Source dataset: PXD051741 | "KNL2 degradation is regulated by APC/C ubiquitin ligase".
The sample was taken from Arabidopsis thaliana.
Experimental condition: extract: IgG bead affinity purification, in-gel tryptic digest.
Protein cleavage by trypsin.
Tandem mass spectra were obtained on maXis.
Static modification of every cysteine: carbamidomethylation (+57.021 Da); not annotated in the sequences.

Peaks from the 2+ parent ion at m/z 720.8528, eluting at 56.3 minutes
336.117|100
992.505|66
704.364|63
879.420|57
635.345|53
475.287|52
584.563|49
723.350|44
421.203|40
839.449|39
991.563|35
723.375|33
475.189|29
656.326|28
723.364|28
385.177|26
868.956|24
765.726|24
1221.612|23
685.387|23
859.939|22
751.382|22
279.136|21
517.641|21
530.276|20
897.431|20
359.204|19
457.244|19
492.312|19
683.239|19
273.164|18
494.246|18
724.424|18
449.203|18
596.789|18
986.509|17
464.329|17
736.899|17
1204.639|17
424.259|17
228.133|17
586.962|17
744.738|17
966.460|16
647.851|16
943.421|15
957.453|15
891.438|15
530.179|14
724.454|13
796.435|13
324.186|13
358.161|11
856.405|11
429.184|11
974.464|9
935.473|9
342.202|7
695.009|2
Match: GYDIIEDLYSPR, fairly high
Modified residues: none
Error: -1.5 ppm
Share of listed intensity explained: 23%
Backbone bonds with an ion: 5 of 11
Measured neutral mass: 1439.691 Da
Fragment annotation: {"336.117": "b3", "342.202": "internal DII", "358.161": "internal IED", "359.204": "y3", "449.203": "b4", "635.345": "y5", "879.420": "y7", "992.505": "y8"}